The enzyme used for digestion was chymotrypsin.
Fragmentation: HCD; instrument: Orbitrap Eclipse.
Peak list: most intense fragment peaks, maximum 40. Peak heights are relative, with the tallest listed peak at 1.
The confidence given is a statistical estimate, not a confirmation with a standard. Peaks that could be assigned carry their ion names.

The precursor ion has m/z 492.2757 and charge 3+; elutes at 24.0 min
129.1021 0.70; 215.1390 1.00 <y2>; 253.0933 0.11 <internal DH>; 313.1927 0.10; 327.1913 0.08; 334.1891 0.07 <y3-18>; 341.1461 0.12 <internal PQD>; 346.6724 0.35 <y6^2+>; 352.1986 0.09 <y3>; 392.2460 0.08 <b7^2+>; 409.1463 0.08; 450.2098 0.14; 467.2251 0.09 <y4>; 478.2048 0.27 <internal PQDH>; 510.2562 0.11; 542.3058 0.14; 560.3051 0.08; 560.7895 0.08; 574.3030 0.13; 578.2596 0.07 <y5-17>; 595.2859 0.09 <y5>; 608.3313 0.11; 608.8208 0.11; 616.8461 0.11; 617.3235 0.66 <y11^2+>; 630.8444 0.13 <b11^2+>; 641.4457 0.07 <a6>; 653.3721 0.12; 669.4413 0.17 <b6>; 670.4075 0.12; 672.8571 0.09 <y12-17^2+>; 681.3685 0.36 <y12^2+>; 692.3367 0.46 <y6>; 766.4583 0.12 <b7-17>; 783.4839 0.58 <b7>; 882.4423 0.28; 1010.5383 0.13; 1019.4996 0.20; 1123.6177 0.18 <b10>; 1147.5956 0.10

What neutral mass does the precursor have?
(m/z − 1.00728) × 3 = 1473.805 Da.

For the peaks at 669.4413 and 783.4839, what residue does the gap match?
The peaks are 114.0426 apart, matching asparagine (N) with residue mass 114.0429.

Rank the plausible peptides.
{"LKLRSANPQDHPV": 0.99}

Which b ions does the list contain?
b6, b7, b10 and b11.

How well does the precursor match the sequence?
The theoretical m/z is 492.2757, which gives an error of 0.0 ppm.

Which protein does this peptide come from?
Choline dehydrogenase, mitochondrial (CHDH, Q8NE62), residues 435 to 447.